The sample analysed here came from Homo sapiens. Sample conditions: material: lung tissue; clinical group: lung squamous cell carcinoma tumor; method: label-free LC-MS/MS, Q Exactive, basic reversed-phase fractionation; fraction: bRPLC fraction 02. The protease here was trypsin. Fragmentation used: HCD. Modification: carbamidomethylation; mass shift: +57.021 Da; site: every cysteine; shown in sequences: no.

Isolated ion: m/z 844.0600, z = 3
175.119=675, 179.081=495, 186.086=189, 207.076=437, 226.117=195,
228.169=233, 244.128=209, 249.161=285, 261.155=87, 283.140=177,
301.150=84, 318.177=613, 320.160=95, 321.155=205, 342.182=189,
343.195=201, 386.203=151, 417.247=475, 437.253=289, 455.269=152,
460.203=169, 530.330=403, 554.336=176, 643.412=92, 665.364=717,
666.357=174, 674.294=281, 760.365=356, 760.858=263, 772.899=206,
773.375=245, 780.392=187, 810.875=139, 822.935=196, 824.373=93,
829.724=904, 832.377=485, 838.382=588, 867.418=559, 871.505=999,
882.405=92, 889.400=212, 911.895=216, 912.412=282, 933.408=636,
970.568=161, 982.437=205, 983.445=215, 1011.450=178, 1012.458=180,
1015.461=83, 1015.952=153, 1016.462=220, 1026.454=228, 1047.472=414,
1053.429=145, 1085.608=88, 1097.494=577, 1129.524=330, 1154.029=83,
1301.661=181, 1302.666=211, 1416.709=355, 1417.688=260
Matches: {"[Carbamyl]-YIYNREEYARFDSDVEVYR": "secure"}
PTMs: carbamylation on the N-terminus; Formula: C113H160N30O37; Calculated mass: 2529.1561 Da; Precursor error: +0.8 ppm; Matched intensity: 47%; Backbone bonds with an ion: 12 of 18; Protein match: HLA class II histocompatibility antigen, DQ beta 1 chain (HLA-DQB1, P01920); Taxon: Homo sapiens; Order not shown by the fragments: Y3-R5, Y8-R10, V15-E16, V17-Y18
Explained peaks:
m/z 175.119: y1
m/z 179.081: a1
m/z 207.076: b1
m/z 320.160: b2
m/z 321.155: y2-NH3
m/z 437.253: y3
m/z 665.364: y5
m/z 760.365: y12(2+)
m/z 780.392: y6
m/z 832.377: b12(2+)
m/z 838.382: p-NH3(3+)
m/z 867.418: y7
m/z 882.405: b6
m/z 889.400: y14(2+)
m/z 933.408: b14(2+)
m/z 982.437: y8
m/z 983.445: y8 isotope
m/z 1011.450: b7
m/z 1012.458: b7 isotope
m/z 1015.461: y16-H2O(2+)
m/z 1015.952: y16-NH3(2+)
m/z 1016.462: y16-NH3(2+) isotope
m/z 1047.472: b16(2+)
m/z 1097.494: y17-NH3(2+)
m/z 1129.524: y9
m/z 1154.029: y18-NH3(2+)